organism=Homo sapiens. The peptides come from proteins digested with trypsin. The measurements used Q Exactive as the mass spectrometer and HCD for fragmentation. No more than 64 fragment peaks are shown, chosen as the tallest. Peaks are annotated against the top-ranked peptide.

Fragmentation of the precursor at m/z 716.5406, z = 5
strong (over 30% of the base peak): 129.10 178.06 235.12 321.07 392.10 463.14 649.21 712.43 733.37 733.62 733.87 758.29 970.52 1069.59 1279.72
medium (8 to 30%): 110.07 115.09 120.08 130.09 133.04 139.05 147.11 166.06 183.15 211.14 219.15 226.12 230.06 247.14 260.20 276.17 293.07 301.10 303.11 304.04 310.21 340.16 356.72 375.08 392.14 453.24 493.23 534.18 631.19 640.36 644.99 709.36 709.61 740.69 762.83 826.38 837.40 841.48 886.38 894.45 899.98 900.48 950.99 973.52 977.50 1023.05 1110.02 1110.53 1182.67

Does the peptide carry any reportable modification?
Yes; carbamidomethylation on C1, carbamidomethylation on C2 and carbamidomethylation on C10.

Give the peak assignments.
147.11 = y1 | 260.20 = y2 | 712.43 = y6 | 356.72 = y6²⁺ | 841.48 = y7 | 970.52 = y8 | 1069.59 = y9 | 1182.67 = y10 | 1279.72 = y11 | 640.36 = y11²⁺ | 899.98 = y15²⁺ | 973.52 = y16²⁺ | 1023.05 = y17²⁺ | 977.50 = y24³⁺ | 321.07 = b2 | 392.10 = b3 | 463.14 = b4 | 534.18 = b5 | 649.21 = b6 | 129.10 = y1-H2O | 130.09 = y1-NH3 | 631.19 = b6-H2O | 133.04 = a1 | 293.07 = a2 | 183.15 = internal PL-CO | 211.14 = internal PL | 219.15 = internal VF-CO | 226.12 = internal PQ | 235.12 = internal PH | 247.14 = internal VF | 276.17 = internal FK | 303.11 = internal C[Carbamidomethyl]AA | 310.21 = internal PLV | 340.16 = internal PQN | 392.14 = internal FDE | 453.24 = internal PQNL | 758.29 = internal PHEC[Carbamidomethyl]YA | 110.07 = immonium H | 120.08 = immonium F | 900.48 = y15²⁺ 13C

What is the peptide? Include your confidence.
1. C[Carbamidomethyl]C[Carbamidomethyl]AAADPHEC[Carbamidomethyl]YAKVFDEFKPLVEEPQNLIK, 99%

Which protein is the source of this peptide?
Albumin (ALB, P02768), residues 384 to 413.

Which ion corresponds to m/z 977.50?
m/z 977.50: y24³⁺, the last 24 residues (PHECYAKVFDEFKPLVEEPQNLIK), charge 3+.

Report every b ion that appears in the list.
b2, b3, b4, b5 and b6.